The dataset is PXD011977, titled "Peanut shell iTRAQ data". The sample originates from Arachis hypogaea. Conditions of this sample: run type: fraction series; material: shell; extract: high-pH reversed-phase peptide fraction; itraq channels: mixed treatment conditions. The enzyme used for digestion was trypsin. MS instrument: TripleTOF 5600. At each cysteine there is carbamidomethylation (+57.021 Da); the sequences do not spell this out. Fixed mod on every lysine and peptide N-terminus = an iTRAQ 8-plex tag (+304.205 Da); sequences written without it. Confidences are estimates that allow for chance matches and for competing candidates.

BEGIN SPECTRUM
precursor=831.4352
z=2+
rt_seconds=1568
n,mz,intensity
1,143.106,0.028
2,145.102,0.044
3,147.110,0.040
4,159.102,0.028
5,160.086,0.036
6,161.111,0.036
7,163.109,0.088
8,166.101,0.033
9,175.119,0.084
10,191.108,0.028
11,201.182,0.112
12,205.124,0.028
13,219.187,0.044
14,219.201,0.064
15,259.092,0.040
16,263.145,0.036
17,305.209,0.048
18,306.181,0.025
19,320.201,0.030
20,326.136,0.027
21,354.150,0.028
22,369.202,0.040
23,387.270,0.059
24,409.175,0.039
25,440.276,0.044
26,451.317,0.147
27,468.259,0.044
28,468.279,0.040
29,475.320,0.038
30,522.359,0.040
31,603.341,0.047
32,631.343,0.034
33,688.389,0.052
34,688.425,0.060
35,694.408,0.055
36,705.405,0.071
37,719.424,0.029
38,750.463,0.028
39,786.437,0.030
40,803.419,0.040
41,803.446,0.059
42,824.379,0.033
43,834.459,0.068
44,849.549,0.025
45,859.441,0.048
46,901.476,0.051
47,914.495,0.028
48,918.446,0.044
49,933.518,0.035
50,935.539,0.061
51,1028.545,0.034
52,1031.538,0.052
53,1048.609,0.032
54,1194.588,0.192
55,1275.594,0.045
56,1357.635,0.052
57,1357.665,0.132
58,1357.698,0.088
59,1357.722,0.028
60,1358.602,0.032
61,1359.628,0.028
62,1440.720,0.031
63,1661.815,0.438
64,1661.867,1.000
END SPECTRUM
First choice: YYLDDTAEIVR
P(correct): 0.99
Alternatives: none
Elemental formula: C68[13C]7H116N17[15N]O24; Calculated mass: 1660.8615 Da; Precursor mass error: -3.4 ppm; Bond coverage: 7 of 10; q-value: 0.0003; Neutral mass: 1660.856 Da; Order not shown by the fragments: T6-E8, I9-V10
Peak annotations:
- 175.119: y1
- 305.209: intact tag
- 387.270: y3
- 440.276: a1
- 468.279: b1
- 603.341: a2
- 631.343: b2
- 688.389: y6
- 803.419: y7
- 859.441: b4
- 918.446: y8
- 1031.538: y9
- 1194.588: y10
- 1275.594: b8
- 1661.867: parent